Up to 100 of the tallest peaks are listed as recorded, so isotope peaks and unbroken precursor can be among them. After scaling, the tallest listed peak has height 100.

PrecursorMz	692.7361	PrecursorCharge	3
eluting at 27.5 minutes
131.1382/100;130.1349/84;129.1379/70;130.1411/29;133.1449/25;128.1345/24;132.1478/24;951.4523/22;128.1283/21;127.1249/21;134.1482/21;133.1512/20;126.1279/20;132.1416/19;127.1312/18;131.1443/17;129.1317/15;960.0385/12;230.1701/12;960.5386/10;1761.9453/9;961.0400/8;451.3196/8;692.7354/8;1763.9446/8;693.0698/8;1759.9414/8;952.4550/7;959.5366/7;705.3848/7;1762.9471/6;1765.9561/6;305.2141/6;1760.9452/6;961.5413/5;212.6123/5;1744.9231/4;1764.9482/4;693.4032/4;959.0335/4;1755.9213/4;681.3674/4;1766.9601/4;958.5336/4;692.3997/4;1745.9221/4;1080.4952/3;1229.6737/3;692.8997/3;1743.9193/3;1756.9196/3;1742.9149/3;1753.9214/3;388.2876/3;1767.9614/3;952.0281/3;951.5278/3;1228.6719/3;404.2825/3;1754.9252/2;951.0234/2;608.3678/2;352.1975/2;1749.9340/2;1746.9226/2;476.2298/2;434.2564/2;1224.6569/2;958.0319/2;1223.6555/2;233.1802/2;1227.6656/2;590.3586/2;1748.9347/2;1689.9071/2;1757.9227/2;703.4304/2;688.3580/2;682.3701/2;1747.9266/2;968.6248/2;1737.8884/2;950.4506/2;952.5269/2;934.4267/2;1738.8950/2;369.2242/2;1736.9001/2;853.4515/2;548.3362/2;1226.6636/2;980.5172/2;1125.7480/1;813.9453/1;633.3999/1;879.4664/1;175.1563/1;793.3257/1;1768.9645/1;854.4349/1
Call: [TMTpro]-ERDMDELK[TMTpro]K[TMTpro] (confidence 99%)
Modified residues: a TMTpro tag on the N-terminus, a TMTpro tag on K8 and a TMTpro tag on K9
Monoisotopic mass: 2075.1867 Da
Precursor mass error: -0.1 ppm
Explained intensity: 72%
Bond coverage: 6 of 8
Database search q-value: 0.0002
Taxon: Rattus norvegicus
Measured neutral mass: 2075.186 Da
Stretches of unproven order: M4-D5, L7-K8
Explained peaks:
126.1279	reporter ion
127.1249	reporter ion
127.1312	reporter ion
128.1283	reporter ion
128.1345	reporter ion
129.1317	reporter ion
129.1379	reporter ion
130.1349	reporter ion
130.1411	reporter ion
131.1382	reporter ion
131.1443	reporter ion
132.1416	reporter ion
132.1478	reporter ion
133.1449	reporter ion
133.1512	reporter ion
134.1482	reporter ion
305.2141	tag ion
434.2564	b1
451.3196	y1
476.2298	b5(2+)
590.3586	b2
688.3580	b3-17
692.7354	parent(3+)
693.0698	parent(3+) 13C
693.4032	parent(3+) 13C2
705.3848	b3
934.4267	b5-17
951.4523	b5
952.4550	b5 13C
1080.4952	b6
1125.7480	y4

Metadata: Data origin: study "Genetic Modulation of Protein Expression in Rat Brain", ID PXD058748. Source organism: Rattus norvegicus. Sample details: material: whole brain. The sample was digested using trypsin. Fragment spectra were generated by HCD and measured on Orbitrap Fusion.